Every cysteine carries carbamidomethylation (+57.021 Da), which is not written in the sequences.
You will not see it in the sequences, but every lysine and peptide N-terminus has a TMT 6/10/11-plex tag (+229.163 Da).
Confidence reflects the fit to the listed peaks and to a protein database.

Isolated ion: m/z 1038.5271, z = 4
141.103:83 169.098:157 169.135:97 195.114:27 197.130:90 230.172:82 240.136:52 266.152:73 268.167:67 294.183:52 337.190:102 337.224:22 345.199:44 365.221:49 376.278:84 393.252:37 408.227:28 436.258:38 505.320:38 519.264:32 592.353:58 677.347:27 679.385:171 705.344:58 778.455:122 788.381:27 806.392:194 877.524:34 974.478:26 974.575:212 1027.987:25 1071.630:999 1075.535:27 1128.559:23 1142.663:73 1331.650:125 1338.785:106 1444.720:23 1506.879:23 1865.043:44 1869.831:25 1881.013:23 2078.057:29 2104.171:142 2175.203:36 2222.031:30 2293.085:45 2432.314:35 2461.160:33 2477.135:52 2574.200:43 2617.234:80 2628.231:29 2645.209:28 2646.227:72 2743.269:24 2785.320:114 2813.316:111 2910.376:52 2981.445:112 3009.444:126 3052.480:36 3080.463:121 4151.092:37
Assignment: no peptide assigned
Precursor neutral mass: 4150.079 Da

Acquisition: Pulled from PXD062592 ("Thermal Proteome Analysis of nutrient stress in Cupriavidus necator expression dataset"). Organism(s): Cupriavidus necator H16. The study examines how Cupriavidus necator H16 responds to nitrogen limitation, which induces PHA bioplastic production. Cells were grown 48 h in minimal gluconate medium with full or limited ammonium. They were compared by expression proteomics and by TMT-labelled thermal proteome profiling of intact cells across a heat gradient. The digest was prepared with trypsin. Analysis was carried out on Q Exactive. The software merged each recognised isotope cluster into one peak at charge 1.